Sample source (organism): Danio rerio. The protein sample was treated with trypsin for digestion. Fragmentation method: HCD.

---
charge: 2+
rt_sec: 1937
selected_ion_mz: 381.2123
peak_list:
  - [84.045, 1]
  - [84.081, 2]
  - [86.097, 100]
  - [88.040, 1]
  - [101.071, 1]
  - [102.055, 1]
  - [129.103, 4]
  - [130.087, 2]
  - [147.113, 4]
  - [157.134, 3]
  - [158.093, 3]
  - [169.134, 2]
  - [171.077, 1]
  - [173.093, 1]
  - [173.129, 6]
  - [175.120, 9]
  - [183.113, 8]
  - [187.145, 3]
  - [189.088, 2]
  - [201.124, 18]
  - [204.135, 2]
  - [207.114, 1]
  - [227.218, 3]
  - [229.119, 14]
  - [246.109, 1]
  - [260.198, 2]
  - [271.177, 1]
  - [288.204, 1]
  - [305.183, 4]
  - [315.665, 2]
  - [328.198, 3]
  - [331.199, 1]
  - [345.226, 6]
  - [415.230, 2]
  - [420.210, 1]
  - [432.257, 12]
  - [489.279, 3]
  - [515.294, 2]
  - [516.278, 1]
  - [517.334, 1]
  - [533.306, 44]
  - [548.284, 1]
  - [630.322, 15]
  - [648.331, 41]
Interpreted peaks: 175.120 [y1 +R] | 288.204 [y2 +L] | 345.226 [y3 +G] | 432.257 [y4 +S] | 533.306 [y5 +T] | 648.331 [y6 +D] | 229.119 [b2 +LD] | 158.093 [y1-NH3] | 271.177 [y2-NH3] | 328.198 [y3-NH3] | 415.230 [y4-NH3] | 515.294 [y5-H2O] | 516.278 [y5-NH3] | 630.322 [y6-H2O] | 315.665 [y6-H2O^2] | 201.124 [a2] | 171.077 [internal-TS-H2O] | 189.088 [internal-TS] | 246.109 [internal-TSG] | 86.097 [imm L/I] | 88.040 [imm D]
Suggested sequence: LDTSGLR
Assignment confidence: near certain, 99%
Modified residues: none | Calculated monoisotopic mass: 760.4079 Da | Precursor error: +2.8 ppm | Matched intensity: 83% | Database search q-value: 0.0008 | Source protein: Syntaxin-12 isoform X1 (stx12, A0AC58HY10) | Order not fixed by the main ion series: none